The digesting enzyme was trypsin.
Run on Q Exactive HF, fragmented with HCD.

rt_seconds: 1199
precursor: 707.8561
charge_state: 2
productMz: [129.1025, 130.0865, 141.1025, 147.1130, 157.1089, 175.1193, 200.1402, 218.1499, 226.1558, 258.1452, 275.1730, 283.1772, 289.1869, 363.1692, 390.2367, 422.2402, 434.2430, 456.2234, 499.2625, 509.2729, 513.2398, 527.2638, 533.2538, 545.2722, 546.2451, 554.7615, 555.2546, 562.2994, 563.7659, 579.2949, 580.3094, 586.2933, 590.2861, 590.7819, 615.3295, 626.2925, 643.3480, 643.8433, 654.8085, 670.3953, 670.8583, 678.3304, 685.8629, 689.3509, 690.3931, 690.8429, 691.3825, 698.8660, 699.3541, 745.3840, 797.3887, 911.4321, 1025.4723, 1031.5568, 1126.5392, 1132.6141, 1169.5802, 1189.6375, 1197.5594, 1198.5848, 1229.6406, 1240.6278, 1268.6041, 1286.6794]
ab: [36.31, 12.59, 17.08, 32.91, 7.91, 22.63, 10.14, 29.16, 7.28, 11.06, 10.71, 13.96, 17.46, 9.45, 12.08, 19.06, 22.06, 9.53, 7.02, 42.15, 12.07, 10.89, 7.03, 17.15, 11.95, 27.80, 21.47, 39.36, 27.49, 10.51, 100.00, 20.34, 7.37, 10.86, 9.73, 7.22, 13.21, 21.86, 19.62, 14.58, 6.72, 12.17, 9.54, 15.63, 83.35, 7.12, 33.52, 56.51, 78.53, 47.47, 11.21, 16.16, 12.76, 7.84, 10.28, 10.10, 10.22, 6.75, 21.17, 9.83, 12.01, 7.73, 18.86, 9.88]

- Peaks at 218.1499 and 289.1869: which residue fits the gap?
  The spacing comes out at 71.0370. That corresponds to alanine (A), residue mass 71.0371.

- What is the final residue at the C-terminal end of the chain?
  It is lysine (K).

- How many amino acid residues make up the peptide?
  The peptide is 14 residues long.

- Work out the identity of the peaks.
  y(1) 147.1130
y(2) 218.1499
y(3) 289.1869
y(4) 390.2367
b(5) 499.2625
b(6) 586.2933
b(8) 797.3887
b(9) 911.4321
b(9) 2+ 456.2234
b(10) 1025.4723
b(10) 2+ 513.2398
b(11) 2+ 563.7659
b(12) 1197.5594
b(13) 1268.6041
y(1)-H2O 129.1025
y(1)-NH3 130.0865
y(2)-H2O 200.1402
b(11)-H2O 2+ 554.7615
b(11)-NH3 2+ 555.2546
b(13)-NH3 2+ 626.2925

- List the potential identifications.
  1. RPSASSPNNNTAAK 99%